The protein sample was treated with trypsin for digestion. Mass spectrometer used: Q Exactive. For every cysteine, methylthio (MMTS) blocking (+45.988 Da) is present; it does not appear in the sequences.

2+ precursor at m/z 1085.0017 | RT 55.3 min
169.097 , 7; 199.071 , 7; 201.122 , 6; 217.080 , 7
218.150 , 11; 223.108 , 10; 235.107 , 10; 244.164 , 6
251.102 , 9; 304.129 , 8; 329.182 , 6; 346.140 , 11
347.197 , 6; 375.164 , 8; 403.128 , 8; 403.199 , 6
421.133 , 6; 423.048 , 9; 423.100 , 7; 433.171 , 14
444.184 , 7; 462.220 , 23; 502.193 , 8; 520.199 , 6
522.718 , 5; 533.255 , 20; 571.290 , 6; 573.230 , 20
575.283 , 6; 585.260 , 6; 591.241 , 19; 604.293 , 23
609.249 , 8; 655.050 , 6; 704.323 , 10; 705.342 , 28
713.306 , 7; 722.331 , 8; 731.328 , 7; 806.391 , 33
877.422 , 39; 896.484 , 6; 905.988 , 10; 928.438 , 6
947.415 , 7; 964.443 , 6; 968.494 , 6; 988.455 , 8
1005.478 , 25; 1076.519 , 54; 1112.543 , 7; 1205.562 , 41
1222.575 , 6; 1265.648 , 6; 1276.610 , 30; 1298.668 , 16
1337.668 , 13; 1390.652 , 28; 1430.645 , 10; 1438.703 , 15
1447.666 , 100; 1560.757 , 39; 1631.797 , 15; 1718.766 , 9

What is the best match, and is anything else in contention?
ESFSSALGNAEAQATTAADEAK (confidence 99%)

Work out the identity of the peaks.
y15	1447.666
y11	1076.519
y12	1205.562
y9	877.422
y16	1560.757
y8	806.391
y13	1276.610
y7	705.342
y14	1390.652
y10	1005.478
y4	462.220
y6	604.293
y5	533.255
b6-H2O	591.241
y17	1631.797
b4-H2O	433.171
b3-H2O	346.140
y2	218.150
internal-SF	235.107
y15-NH3	1430.645
b7-H2O	704.323
b6	609.249
y10-NH3	988.455
b7	722.331
b2-H2O	199.071
b10-NH3	947.415
b2	217.080
b10	964.443
b5-H2O	520.199
y2-NH3	201.122
y3-H2O	329.182
y3	347.197